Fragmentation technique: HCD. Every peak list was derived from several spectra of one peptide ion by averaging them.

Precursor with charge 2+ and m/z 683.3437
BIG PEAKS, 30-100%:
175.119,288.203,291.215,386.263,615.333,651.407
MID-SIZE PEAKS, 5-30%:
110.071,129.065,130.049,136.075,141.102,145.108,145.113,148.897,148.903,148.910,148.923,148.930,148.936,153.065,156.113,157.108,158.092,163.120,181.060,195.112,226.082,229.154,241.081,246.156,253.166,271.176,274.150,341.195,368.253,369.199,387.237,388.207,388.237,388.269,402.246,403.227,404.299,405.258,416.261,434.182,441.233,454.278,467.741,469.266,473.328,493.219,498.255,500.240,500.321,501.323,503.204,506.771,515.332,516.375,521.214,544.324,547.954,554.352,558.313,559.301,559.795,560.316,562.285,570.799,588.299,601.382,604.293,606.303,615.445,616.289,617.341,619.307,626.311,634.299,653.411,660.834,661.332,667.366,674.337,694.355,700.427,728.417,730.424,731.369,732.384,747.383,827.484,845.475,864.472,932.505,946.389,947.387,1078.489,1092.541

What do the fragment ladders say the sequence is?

The precursor appears at m/z 683.3437 with charge 2+; its neutral mass is 1364.673 Da.

y ions: C-terminus first, starting mass water plus a proton (19.018):
y1 175.119: +156.101 = R
y2 288.203: +113.084 = L/I
y3 403.227: +115.024 = D
y5 619.307: +216.080 = maybe C + L/I, or D + T, or E + S; order not shown
y6 732.384: +113.077 = L/I
y7 845.475: +113.091 = L/I
y8 932.505: +87.030 = S
y 1092.541: +160.036 = maybe C + G; order not shown
Between the last y ion and the whole peptide (MH+): 273.14 = E with the terminal +144.10

From a start of one proton (1.007), the b ions read from the N-terminal end:
b1 274.150: +273.143 = E with the terminal +144.10
b 434.182: +160.032 = maybe C + G; order not shown
b 521.214: +87.032 = S
b 634.299: +113.085 = L/I
b 747.383: +113.084 = L/I
b 1078.489: +331.106 = a stretch of undetermined residues
(MH+ - H2O) less the final b ion: 269.18 = maybe L/I + R; order not shown

So far the sequence reads [iTRAQ4plex]-E[160.032]SLL[216.080]DLR, with masses in place of the unread parts. Mass does not tell L from I, so L stands for either.

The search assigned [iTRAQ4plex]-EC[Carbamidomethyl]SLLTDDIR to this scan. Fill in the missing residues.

Gap 160.032 -> C[Carbamidomethyl] (160.031)
Gap 216.080 -> TD (216.075)
Total: 1364.673 Da calculated, 1364.673 Da from the precursor.

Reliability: very strong, 99%
Assigned peaks: 145.108 tag ion, 157.108 y1-H2O, 158.092 y1-NH3, 175.119 y1, 246.156 a1, 271.176 y2-NH3, 274.150 b1, 288.203 y2, 403.227 y3, 434.182 b2, 493.219 a3, 500.240 y4-H2O, 503.204 b3-H2O, 521.214 b3, 606.303 a4, 616.289 b4-H2O, 619.307 y5, 634.299 b4, 674.337 prec-H2O 2+, 732.384 y6, 747.383 b5, 845.475 y7, 932.505 y8, 1078.489 b8, 1092.541 y9